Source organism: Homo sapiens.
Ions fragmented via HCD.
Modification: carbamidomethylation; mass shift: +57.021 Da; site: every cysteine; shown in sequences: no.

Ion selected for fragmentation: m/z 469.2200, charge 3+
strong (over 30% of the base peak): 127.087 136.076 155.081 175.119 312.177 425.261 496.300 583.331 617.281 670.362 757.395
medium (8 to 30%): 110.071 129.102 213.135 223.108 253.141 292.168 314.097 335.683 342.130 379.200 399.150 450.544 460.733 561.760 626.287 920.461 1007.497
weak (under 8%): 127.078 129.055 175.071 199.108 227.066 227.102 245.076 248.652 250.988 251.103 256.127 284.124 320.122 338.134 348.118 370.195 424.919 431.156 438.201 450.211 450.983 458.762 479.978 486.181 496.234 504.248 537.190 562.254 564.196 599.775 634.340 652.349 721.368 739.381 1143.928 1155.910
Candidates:
* GPEDSYSSSAIHR, 90%
Mods: none
Calculated monoisotopic mass: 1404.6270 Da
Precursor mass error: +8.0 ppm
Matched intensity: 87%
Species: Homo sapiens
Neutral mass: 1404.638 Da
Interpreted peaks: y1 (175.119) | y2 (312.177) | y3 (425.261) | y3²⁺ (213.135) | y4 (496.300) | y4²⁺ (248.652) | y5 (583.331) | y5²⁺ (292.168) | y6 (670.362) | y6²⁺ (335.683) | y7 (757.395) | y7²⁺ (379.200) | y8 (920.461) | y8²⁺ (460.733) | y9 (1007.497) | y9²⁺ (504.248) | y10²⁺ (561.760) | y11²⁺ (626.287) | y12³⁺ (450.211) | b2 (155.081) | b3 (284.124) | b4 (399.150) | b5 (486.181) | y6-H2O (652.349) | y7-H2O (739.381) | y7-H2O²⁺ (370.195) | y11-H2O²⁺ (617.281) | a2 (127.087) | a3 (256.127) | internal-SS (175.071) | internal-PE-CO (199.108) | internal-SY-CO (223.108) | internal-ED-H2O (227.066) | internal-PE (227.102) | internal-ED (245.076) | internal-SY (251.103) | internal-SYS-H2O (320.122) | internal-SYS (338.134) | internal-PED (342.130) | Imm-H (110.071) | Imm-Y (136.076)